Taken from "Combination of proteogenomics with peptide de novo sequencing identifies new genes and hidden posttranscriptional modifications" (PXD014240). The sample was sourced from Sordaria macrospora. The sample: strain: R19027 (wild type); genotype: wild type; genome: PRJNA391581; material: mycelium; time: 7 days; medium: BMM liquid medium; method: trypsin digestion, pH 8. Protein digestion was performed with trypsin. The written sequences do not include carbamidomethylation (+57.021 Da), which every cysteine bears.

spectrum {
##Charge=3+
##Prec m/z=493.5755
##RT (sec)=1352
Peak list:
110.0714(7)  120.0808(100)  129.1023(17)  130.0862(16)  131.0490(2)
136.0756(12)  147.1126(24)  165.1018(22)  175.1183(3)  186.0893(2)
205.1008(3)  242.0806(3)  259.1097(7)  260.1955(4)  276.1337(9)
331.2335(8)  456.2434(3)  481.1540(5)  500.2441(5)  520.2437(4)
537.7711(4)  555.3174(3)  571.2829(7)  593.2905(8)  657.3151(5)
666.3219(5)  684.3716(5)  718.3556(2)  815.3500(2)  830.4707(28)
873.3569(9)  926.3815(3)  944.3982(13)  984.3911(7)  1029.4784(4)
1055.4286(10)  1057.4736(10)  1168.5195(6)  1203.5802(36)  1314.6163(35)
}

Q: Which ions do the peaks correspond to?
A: F immonium (120.0808) | y1-H2O (129.1023) | y1-NH3 (130.0862) | y1 (147.1126) | b2-NH3 (259.1097) | y2 (260.1955) | b2 (276.1337) | y3 (331.2335) | internal DERV (500.2441) | y9 2+ (537.7711) | y10-H2O 2+ (593.2905) | y11-H2O 2+ (657.3151) | y11 2+ (666.3219) | y7 (830.4707) | y10 (1203.5802)

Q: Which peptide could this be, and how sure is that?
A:
  FQEEDERVDAIK [99%]

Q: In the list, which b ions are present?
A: b2.

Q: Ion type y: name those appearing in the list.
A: y1, y2, y3, y7, y9, y10 and y11.

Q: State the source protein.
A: Exocyst complex component Sec3 PIP2-binding N-terminal domain-containing protein (SMACR_00690, A0A8S8ZXZ4), residues 694 to 705.

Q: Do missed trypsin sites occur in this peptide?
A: Missed cleavage count: 1; located after R7.